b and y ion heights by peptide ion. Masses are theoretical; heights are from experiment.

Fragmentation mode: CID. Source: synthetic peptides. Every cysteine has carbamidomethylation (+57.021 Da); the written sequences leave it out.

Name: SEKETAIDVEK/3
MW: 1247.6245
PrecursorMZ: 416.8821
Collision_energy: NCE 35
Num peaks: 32
147.1128 12 y1
173.0921 7 b3^2
188.1155 2 y3^2
217.0819 83 b2
237.6134 7 b4^2
245.6290 51 y4^2
276.1554 33 y2
288.1372 53 b5^2
302.1711 466 y5^2
323.6558 356 b6^2
337.6896 61 y6^2
345.1768 11 b3
375.2238 156 y3
380.1978 227 b7^2
388.2134 22 y7^2
437.7113 75 b8^2
452.7347 1 y8^2
474.2195 31 b4
487.2455 19 b9^2
490.2508 999 y4
516.7822 195 y9^2
551.7668 21 b10^2
575.2672 87 b5
581.3035 24 y10^2
603.3348 600 y5
646.3043 647 b6
674.3719 47 y6
759.3883 32 b7
775.4196 2 y7
874.4153 7 b8
904.4622 2 y8
973.4836 1 b9

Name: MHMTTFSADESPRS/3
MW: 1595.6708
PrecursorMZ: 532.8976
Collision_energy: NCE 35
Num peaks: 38
180.1055 15 y3^2
223.6215 11 y4^2
251.1011 3 b4^2
262.1510 29 y2
269.1067 38 b2
288.1428 31 y5^2
345.6563 177 y6^2
359.2037 483 y3
375.1591 47 b6^2
381.1748 213 y7^2
400.1472 89 b3
418.6751 188 b7^2
424.6909 208 y8^2
446.2358 999 y4
454.1937 287 b8^2
498.2251 108 y9^2
501.1948 40 b4
511.7072 446 b9^2
548.7489 12 y10^2
575.2784 438 y5
576.2285 729 b10^2
599.2728 6 y11^2
602.2425 118 b5
619.7444 574 b11^2
664.7930 12 y12^2
668.2708 22 b12^2
690.3053 755 y6
733.3224 31 y13^2
746.3214 111 b13^2
749.3109 238 b6
761.3424 108 y7
836.3430 211 b7
848.3745 57 y8
907.3801 144 b8
995.4429 1 y9
1022.4070 54 b9
1151.4496 6 b10
1238.4817 2 b11

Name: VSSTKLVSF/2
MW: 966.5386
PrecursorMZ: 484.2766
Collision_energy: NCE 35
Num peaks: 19
166.0863 279 y1
187.1077 282 b2
253.1183 645 y2
274.1397 6 b3
352.1867 67 y3
358.2211 5 b7^2
375.1874 36 b4
391.2263 60 y7^2
401.7371 58 b8^2
434.7424 11 y8^2
465.2708 105 y4
503.2824 40 b5
593.3657 103 y5
616.3665 87 b6
694.4134 120 y6
715.4349 885 b7
781.4454 999 y7
802.4669 344 b8
868.4775 180 y8

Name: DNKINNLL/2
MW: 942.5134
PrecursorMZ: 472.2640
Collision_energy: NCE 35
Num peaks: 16
132.1019 1 y1
230.0771 38 b2
236.1317 1 b4^2
245.1860 68 y2
350.1747 55 b6^2
358.1721 85 b3
359.2289 62 y3
406.7167 999 b7^2
414.7505 11 y7^2
471.2562 1 b4
585.2991 90 b5
586.3559 96 y5
699.3420 241 b6
714.4509 72 y6
812.4261 416 b7
828.4938 1 y7

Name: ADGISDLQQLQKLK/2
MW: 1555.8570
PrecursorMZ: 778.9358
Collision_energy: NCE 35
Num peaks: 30
244.0928 11 b3
260.1969 20 y2
357.1768 16 b4
388.2918 45 y3
443.2794 6 y7^2
444.2089 11 b5
499.8215 55 y8^2
516.3504 50 y4
557.3350 30 y9^2
559.2358 38 b6
600.8510 339 y10^2
629.4344 81 y5
649.3409 24 b12^2
657.3930 44 y11^2
672.3199 31 b7
685.9037 999 y12^2
743.4172 48 y13^2
757.4930 99 y6
800.3785 21 b8
885.5516 86 y7
928.4371 36 b9
998.6357 164 y8
1041.5211 41 b10
1113.6626 79 y9
1169.5797 82 b11
1200.6947 240 y10
1297.6747 35 b12
1313.7787 1 y11
1370.8002 3 y12
1410.7587 88 b13

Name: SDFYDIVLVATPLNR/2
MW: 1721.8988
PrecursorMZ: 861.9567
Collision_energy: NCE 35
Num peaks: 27
289.1619 8 y2
350.1347 6 b3
385.7296 1 y7^2
402.2459 7 y3
499.2987 723 y4
513.1980 7 b4
600.3464 999 y5
628.2249 18 b5
671.3835 720 y6
687.3930 3 y12^2
741.3090 92 b6
770.4519 314 y7
818.4407 1 y14^2
840.3774 183 b7
883.5359 215 y8
953.4615 275 b8
982.6044 135 y9
1052.5299 541 b9
1095.6885 34 y10
1123.5670 602 b10
1210.7155 15 y11
1224.6146 443 b11
1321.6675 2 b12
1373.7787 4 y12
1434.7515 5 b13
1520.8472 2 y13
1548.7944 6 b14

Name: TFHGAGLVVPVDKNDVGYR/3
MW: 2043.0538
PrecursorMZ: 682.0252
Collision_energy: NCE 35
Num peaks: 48
222.1055 7 b4^2
247.6397 1 y4^2
249.1234 27 b2
257.6241 1 b5^2
286.1348 8 b6^2
305.1532 6 y5^2
338.1823 14 y2
362.1747 3 y6^2
386.1823 144 b3
392.2110 15 b8^2
395.2037 49 y3
426.2221 144 y7^2
443.2037 64 b4
483.7356 49 y8^2
490.2716 25 b10^2
494.2722 314 y4
514.2408 80 b5
533.2698 21 y9^2
571.2623 39 b6
581.7962 551 y10^2
597.3193 44 b12^2
609.2991 66 y5
631.3304 143 y11^2
661.3668 118 b13^2
684.3464 1 b7
718.3882 13 b14^2
723.3420 182 y6
737.4066 43 y13^2
765.9174 195 y14^2
775.9017 200 b15^2
783.4148 228 b8
801.4359 148 y15^2
825.4359 26 b16^2
829.9467 999 y16^2
851.4370 72 y7
882.4832 362 b9
898.4761 391 y17^2
935.4783 29 b18^2
966.4639 101 y8
979.5359 10 b10
1065.5323 44 y9
1078.6044 21 b11
1162.5851 266 y10
1193.6313 32 b12
1261.6536 19 y11
1321.7263 3 b13
1360.7219 2 y12
1530.8275 1 y14

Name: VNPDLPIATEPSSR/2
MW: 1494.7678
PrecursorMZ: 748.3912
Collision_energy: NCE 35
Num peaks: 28
214.1186 6 b2
262.1510 1 y2
311.1714 2 b3
349.1830 2 y3
374.1852 1 y7^2
426.1983 16 b4
430.7273 1 y8^2
446.2358 99 y4
479.2536 9 y9^2
535.7957 20 y10^2
539.2824 151 b5
575.2784 45 y5
593.3091 1 y11^2
636.3351 6 b6
641.8355 999 y12^2
676.3260 54 y6
698.8570 23 y13^2
820.4564 31 b8
860.4472 11 y8
921.5040 19 b9
957.5000 456 y9
1050.5466 40 b10
1070.5841 32 y10
1147.5994 1 b11
1185.6110 5 y11
1234.6313 1 b12
1282.6637 77 y12
1321.6635 1 b13

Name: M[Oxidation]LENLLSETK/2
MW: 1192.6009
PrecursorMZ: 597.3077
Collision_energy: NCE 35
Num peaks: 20
248.1605 177 y2
261.1267 238 b2
289.1632 1 y5^2
377.2031 145 y3
390.1693 300 b3
402.7267 7 y7^2
464.2351 824 y4
467.2480 1 y8^2
504.2122 81 b4
523.7900 6 y9^2
577.3192 494 y5
617.2963 284 b5
690.4033 163 y6
730.3804 347 b6
804.4462 578 y7
817.4124 79 b7
933.4888 999 y8
946.4550 113 b8
1046.5729 85 y9
1047.5027 104 b9

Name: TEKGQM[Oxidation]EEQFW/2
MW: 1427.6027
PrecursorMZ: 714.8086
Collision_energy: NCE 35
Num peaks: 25
205.0972 51 y1
231.0975 47 b2
352.1656 540 y2
359.1925 82 b3
410.6789 3 b7^2
416.2140 23 b4
475.2002 21 b8^2
480.2242 93 y3
539.2295 211 b9^2
544.2725 169 b5
599.7635 61 y9^2
609.2667 70 y4
612.7637 999 b10^2
664.2848 40 y10^2
691.3079 280 b6
738.3093 55 y5
820.3505 197 b7
885.3447 127 y6
949.3931 271 b8
1013.4033 30 y7
1070.4248 145 y8
1077.4517 654 b9
1198.5198 142 y9
1224.5201 365 b10
1327.5624 1 y10

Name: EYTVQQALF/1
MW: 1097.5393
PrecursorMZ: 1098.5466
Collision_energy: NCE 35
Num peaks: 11
394.1609 14 b3
478.2660 71 y4
493.2293 33 b4
606.3246 171 y5
621.2878 63 b5
705.3930 39 y6
749.3464 147 b6
806.4407 54 y7
820.3835 507 b7
933.4677 999 b8
969.5040 3 y8